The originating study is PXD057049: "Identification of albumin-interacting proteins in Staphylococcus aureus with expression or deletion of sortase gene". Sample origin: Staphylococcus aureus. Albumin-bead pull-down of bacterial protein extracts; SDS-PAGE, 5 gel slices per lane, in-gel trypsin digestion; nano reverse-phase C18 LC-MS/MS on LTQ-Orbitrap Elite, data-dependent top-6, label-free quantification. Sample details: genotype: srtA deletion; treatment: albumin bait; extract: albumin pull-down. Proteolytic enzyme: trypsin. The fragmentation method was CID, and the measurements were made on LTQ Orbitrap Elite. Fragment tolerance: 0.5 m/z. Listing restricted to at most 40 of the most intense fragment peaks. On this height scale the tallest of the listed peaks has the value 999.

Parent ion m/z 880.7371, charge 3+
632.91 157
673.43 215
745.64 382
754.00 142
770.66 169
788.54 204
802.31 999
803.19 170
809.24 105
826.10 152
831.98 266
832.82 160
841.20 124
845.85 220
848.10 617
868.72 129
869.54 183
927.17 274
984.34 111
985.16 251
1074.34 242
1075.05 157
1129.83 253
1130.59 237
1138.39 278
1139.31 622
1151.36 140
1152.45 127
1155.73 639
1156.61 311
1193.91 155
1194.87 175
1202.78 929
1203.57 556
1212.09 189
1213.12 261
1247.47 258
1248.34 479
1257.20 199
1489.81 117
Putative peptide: no reliable match
Precursor neutral mass: 2639.189 Da